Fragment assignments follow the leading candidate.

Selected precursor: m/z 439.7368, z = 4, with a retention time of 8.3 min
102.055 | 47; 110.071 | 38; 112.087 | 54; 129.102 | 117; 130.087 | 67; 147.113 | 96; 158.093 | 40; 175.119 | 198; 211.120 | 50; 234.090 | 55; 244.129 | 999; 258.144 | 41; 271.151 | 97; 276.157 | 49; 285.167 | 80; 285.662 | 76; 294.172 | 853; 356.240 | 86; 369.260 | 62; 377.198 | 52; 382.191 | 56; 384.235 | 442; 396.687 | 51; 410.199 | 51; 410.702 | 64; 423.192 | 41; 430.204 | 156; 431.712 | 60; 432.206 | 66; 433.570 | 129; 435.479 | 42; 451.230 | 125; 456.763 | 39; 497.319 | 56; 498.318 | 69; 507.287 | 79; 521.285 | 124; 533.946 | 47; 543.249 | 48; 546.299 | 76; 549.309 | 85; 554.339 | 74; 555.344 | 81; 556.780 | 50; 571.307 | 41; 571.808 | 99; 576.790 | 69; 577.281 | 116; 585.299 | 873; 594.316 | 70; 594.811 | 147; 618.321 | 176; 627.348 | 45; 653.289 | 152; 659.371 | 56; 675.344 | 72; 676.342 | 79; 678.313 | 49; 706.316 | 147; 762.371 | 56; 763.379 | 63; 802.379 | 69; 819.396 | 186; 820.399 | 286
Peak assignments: 175.119 [y1+], 294.172 [y4++], 377.198 [y9+++], 533.946 [y13+++], 627.348 [b5+], 585.299 [b10++], 158.093 [y1-NH3+], 285.167 [y2-H2O+], 285.662 [y4-NH3++], 556.780 [y9-NH3++], 576.790 [b10-NH3++], 435.479 [precursor-NH3++++], 102.055 [E immonium], 112.087 [R-NH3 immonium]
Interpretation: REVIEAERADQRQR
Certainty: highly likely, 90%
PTMs: none
Calculated monoisotopic mass: 1754.9136 Da
Intensity explained: 31%
Protein match: 30S ribosomal protein S1 (Amuc_0247, B2UME1)
Residues: 165-178
Protein's organism: Akkermansia muciniphila
Order not shown by the fragments: E2-E5, A6-D10, Q11-Q13
Another precursor seems to contribute: ARSDFER (2+), giving 430.204 [b4+], 451.230 [y3+], 653.289 [y5+], 706.316 [b6+]

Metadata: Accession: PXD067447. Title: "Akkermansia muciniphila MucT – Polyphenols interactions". The sample was prepared from Akkermansia muciniphila ATCC BAA-835. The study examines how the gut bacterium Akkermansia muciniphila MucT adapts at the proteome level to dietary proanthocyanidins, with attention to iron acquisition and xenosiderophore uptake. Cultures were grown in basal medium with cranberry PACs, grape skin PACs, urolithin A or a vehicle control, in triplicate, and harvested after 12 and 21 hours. Proteins were subjected to digestion with trypsin. Recorded with HCD fragmentation (instrument: Orbitrap Exploris 480).